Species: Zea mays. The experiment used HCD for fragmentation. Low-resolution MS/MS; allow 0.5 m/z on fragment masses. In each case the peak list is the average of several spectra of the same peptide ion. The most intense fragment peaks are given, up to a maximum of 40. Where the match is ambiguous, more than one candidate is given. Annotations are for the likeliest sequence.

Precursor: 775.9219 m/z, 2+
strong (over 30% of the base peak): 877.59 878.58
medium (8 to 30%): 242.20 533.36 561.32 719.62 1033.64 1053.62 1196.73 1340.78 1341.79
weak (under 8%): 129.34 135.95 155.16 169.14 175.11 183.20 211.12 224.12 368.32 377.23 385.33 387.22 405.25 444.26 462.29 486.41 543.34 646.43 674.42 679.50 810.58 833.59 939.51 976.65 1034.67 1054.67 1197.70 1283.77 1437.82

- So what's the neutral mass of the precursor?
  Computed: 1549.829 Da. Method: (m/z − 1.00728) × 2.

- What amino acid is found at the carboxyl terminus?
  The residue is arginine (R).

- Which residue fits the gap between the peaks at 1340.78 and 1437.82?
  The peaks are 97.04 apart, matching proline (P) with residue mass 97.05.

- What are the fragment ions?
  175.11,y1 +R
385.33,y3 +PL
486.41,y4 +T
877.59,y7 +PFF
976.65,y8 +V
1033.64,y9 +G
1196.73,y10 +Y
1283.77,y11 +S
1340.78,y12 +G
1437.82,y13 +P
719.62,y13²⁺
211.12,b2 +IP
674.42,b7
368.32,y3-NH3
183.20,a2
646.43,a7
878.58,y7 M+1
1034.67,y9 M+1
1197.70,y10 M+1
1341.79,y12 M+1

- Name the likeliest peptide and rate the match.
  IPGSYGVPFFTPLR (99%)

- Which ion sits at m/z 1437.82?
  m/z 1437.82 is identified as y13, representing the last 13 residues (PGSYGVPFFTPLR), charge 1+.

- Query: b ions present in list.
  b2 and b7.